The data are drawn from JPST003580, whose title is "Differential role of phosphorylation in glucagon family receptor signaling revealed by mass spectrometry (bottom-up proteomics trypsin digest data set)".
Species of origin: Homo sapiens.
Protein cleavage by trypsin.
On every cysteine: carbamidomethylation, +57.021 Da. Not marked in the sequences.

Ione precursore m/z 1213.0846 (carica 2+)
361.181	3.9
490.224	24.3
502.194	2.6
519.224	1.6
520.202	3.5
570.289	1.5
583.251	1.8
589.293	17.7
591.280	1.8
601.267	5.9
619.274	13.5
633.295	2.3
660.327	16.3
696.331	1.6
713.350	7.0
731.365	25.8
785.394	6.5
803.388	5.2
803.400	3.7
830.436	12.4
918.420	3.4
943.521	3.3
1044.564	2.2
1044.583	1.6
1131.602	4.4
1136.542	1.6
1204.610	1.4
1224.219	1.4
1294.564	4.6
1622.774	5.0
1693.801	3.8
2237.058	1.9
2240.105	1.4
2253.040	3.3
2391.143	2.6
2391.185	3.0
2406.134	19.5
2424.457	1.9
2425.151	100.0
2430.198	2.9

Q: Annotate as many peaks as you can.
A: y3+ (361.181), y4+ (490.224), b5-H2O+ (502.194), b5+ (520.202), y5+ (589.293), a6+ (591.280), b6-H2O+ (601.267), b6+ (619.274), y6+ (660.327), y7-H2O+ (713.350), y7+ (731.365), b8-H2O+ (785.394), b8+ (803.400), y8+ (830.436), b9+ (918.420), y9+ (943.521), y10+ (1044.564), y11+ (1131.602), b12+ (1294.564), y15+ (1622.774), y16+ (1693.801), y21+ (2253.040), p+ (2425.151)

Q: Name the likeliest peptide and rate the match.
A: {"TASEMVLADDNFSTIVAAVEEGR": "99%"}

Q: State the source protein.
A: Sarcoplasmic/endoplasmic reticulum calcium ATPase 1 (ATP2A1, O14983), residues 729 to 751; it is shared, with other genes numbering 1.